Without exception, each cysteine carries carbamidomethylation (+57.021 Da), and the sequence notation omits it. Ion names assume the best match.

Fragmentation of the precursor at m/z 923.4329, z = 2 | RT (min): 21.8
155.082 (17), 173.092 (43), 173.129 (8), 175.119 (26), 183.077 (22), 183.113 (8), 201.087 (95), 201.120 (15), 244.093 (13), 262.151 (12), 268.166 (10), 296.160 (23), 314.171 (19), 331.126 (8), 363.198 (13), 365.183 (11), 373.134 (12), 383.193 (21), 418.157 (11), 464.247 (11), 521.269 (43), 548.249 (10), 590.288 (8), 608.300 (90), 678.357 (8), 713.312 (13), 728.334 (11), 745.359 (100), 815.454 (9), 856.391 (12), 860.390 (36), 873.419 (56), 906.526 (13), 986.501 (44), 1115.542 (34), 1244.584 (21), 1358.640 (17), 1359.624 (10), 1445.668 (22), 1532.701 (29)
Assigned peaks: 175.119: y1 | 262.151: y2 | 363.198: y3 | 464.247: y4 | 521.269: y5 | 608.300: y6 | 745.359: y7 | 873.419: y8 | 986.501: y9 | 1115.542: y10 | 1244.584: y11 | 1358.640: y12 | 1445.668: y13 | 1532.701: y14 | 201.087: b2 | 314.171: b3 | 590.288: y6-H2O | 728.334: y7-NH3 | 856.391: y8-NH3 | 183.077: b2-H2O | 296.160: b3-H2O | 383.193: b4-H2O | 713.312: b7-H2O | 173.092: a2 | 244.093: int. NE | 331.126: int. SNE | 373.134: int. NEE | 418.157: int. SSNE
Best candidate: EALSSNEELQHSGTTSR
Confidence in the match: confident, 99%
PTMs: none
Molecular formula: C73H120N24O32
Backbone bonds with an ion: 15 of 16
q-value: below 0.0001
Order not shown by the fragments: E1-A2

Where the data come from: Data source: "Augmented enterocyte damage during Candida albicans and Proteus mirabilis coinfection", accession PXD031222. The study's record names Candida albicans and Proteus mirabilis HI4320. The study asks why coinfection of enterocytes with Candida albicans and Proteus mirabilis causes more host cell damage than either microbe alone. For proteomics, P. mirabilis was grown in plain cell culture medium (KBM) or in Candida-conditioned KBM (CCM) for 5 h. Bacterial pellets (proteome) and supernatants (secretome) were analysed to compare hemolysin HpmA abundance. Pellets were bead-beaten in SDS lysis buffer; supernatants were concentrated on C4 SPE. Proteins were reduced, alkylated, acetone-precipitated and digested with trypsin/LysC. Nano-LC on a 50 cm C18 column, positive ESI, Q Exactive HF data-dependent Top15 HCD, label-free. Proteins were subjected to digestion with trypsin. The mass spectrometer was Q Exactive HF.